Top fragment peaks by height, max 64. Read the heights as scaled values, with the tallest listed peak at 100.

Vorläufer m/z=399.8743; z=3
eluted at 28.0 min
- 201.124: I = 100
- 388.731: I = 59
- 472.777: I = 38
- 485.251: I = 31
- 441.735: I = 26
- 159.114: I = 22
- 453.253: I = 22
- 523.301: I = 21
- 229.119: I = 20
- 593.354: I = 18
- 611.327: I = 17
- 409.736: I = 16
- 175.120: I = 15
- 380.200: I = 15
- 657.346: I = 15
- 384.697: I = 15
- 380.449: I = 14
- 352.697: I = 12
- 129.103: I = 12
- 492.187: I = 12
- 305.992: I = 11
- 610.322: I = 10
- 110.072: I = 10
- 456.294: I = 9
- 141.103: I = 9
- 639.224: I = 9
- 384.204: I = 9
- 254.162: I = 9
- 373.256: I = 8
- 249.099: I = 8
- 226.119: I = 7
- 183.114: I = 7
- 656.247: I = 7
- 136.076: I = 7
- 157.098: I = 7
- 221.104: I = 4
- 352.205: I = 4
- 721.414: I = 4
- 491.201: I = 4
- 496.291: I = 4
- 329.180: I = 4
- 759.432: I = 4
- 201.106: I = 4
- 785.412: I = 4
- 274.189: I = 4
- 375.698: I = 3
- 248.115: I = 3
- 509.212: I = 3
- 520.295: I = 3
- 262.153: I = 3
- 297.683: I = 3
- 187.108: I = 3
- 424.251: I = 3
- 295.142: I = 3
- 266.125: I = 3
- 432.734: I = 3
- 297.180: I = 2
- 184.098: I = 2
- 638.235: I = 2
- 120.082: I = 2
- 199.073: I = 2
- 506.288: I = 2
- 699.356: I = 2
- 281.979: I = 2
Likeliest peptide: DLSPQHM[Oxidation]VVR (secure, 99%)
Calculated mass: 1196.5972 Da | Intensity explained: 45% | From protein: Histidine--tRNA ligase, mitochondrial (HARS2, P49590) | Protein positions: 65-74 | Stretches of unproven order: D1-L2
Fragment assignments:
110.072  imm(H)
175.120  y1
201.124  a2
229.119  b2
274.189  y2
297.180  y5-CH4SO^2
329.180  y5^2
373.256  y3
384.697  y6-NH3^2
409.736  y7-CH4SO^2
441.735  y7^2
453.253  y8-CH4SO^2
456.294  y4-CH4SO
485.251  y8^2
520.295  y4
593.354  y5-CH4SO
657.346  y5
721.414  y6-CH4SO
785.412  y6

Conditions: Species sampled: Homo sapiens. The protease here was trypsin. Fragmented by HCD.